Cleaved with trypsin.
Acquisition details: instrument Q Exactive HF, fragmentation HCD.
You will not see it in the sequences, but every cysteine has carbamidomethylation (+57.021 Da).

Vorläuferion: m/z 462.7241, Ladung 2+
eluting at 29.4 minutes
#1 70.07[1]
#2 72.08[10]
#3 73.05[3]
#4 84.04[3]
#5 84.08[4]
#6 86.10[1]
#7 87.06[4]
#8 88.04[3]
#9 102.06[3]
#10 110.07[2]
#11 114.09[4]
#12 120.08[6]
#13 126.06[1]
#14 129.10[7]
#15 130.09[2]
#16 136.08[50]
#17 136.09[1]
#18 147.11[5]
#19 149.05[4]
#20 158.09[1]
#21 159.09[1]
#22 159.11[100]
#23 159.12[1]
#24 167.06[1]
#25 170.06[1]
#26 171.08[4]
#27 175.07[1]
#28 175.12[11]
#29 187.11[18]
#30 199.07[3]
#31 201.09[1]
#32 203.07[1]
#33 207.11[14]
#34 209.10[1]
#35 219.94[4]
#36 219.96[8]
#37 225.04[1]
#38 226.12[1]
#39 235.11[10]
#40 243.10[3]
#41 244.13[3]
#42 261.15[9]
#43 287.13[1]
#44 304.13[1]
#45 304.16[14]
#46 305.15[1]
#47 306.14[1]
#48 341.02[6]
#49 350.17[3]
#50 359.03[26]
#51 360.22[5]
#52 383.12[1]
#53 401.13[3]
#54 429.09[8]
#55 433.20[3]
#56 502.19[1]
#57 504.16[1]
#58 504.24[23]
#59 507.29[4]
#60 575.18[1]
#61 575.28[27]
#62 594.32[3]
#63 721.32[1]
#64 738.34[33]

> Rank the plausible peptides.
SVYAAEER
Reliability: 99%

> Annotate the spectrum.
  72.08 V immonium
  84.04 E-H2O immonium
  102.06 E immonium
  136.08 Y immonium
  158.09 y1-NH3
  159.11 a2
  175.12 y1
  187.11 b2
  201.09 internal-AE
  207.11 internal-YA-CO
  235.11 internal-YA
  287.13 y2-NH3
  304.16 y2
  306.14 internal-YAA
  350.17 b3
  433.20 y3
  504.24 y4
  575.28 y5
  738.34 y6

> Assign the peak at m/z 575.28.
At m/z 575.28: y5, corresponding to the last 5 residues (AAEER), charge 1+.